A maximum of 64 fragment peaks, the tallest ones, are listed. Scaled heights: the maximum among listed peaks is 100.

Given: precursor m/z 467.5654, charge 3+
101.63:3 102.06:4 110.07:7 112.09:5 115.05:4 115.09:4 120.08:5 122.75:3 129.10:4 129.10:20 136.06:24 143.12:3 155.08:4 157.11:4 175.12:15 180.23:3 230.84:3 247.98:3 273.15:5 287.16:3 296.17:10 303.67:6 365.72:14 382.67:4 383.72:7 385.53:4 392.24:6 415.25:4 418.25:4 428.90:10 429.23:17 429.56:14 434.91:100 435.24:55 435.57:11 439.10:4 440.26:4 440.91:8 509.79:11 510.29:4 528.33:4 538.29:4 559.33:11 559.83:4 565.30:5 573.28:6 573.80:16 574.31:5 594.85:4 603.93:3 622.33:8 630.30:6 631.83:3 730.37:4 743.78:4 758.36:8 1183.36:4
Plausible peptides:
#1 RAFS[+79.9663]EGQITRR (0.99)
PTMs: phosphorylation on S4 | Monoisotopic mass: 1399.6722 Da | Error: +1.6 ppm | Share of listed intensity explained: 43% | Observed mass: 1399.674 Da | Stretches of unproven order: R1-E5, G6-Q7, I8-R10
Annotated peaks: {"immonium F": 120.08, "a(1)": 129.10, "y(1)": 175.12, "y(4)^2": 273.15, "b(5)-H3PO4^2": 287.16, "y(6)^2": 365.72, "y(3)-NH3": 415.25, "b(7)^2": 428.90, "precursor-H3PO4^3": 434.91, "y(4)-NH3": 528.33, "y(9)-H3PO4^2": 538.29, "b(5)-H3PO4": 573.28, "y(10)-H3PO4^2": 573.80, "b(6)-H3PO4": 630.30, "y(6)": 730.37, "b(7)-H3PO4": 758.36}

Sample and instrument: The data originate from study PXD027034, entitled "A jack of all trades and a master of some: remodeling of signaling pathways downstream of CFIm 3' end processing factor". The biological material was derived from Homo sapiens. Sample conditions: material: cultured cells (cell line). These spectra were measured on Q Exactive HF. Expect fragment mass errors of up to 0.5 m/z.